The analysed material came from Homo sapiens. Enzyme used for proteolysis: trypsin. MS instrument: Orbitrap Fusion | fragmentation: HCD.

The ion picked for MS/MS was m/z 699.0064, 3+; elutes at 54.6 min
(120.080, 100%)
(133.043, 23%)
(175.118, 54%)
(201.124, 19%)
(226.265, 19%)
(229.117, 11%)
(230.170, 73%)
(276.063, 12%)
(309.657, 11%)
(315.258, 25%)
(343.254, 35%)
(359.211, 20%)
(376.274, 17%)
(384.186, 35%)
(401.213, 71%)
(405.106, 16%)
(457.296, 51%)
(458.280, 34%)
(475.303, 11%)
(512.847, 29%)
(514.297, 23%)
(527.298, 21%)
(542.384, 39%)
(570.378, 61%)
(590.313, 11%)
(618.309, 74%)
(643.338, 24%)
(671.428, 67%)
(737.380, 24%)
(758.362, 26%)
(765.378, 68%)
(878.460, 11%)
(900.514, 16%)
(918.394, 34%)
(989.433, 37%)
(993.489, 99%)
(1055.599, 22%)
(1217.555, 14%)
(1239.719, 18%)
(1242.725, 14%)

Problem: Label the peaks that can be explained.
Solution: y1 at 175.118, y3 at 401.213, y4 at 514.297, y5 at 643.338, y6 at 758.362, y7 at 918.394, y8 at 989.433, b1 at 359.211, b2 at 458.280, b3 at 618.309, b4 at 765.378, b5 at 878.460, b6 at 993.489, y3-NH3 at 384.186, a3 at 590.313, a4 at 737.380, internal ID-CO at 201.124, internal ID at 229.117, internal C[Carbamidomethyl]D at 276.063, internal C[Carbamidomethyl]DE at 405.106, Imm-F at 120.080, Imm-C(cam) at 133.043, intact tag at 230.170

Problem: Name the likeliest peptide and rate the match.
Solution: [TMT6plex]-EVC[Carbamidomethyl]FIDIAC[Carbamidomethyl]DEIPER
Certainty: confident
Runners-up: none